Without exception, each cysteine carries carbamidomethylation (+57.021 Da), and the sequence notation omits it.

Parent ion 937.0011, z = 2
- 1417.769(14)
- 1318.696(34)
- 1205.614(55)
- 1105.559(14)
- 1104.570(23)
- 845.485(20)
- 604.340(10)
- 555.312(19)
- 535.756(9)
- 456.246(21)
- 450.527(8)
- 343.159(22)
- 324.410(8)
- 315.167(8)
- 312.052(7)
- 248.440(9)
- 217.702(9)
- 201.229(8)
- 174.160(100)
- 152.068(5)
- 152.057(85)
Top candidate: AGDVIVLTGSDGAITTQVR - 90%
Modified residues: none | Elemental formula: C79H137N23O29 | Explained intensity: 46% | Bond coverage: 7 of 18 | From protein: Eukaryotic translation initiation factor 5B (iffb-1, G5EGT7) | Protein's organism: Caenorhabditis elegans | Precursor neutral mass: 1871.988 Da | Order not shown by the fragments: A1-V4, G9-D11, G12-I14, T15-R19
Fragment assignments: a_4 at 315.167; b_4 at 343.159; b_5 at 456.246; b_6 at 555.312; y_5 at 604.340; y_8 at 845.485; y_11 at 1104.570; y_12 at 1205.614; y_13 at 1318.696; y_14 at 1417.769

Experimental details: This one is from Caenorhabditis elegans. Recorded for this sample: material: whole worm lysate, RNA bait pulldown; time: gravid adult; medium: NGM plates with E. coli HB101. The digest was prepared with trypsin. These spectra were measured on Q Exactive. Charge deconvolution was applied to those fragments whose charge was readable.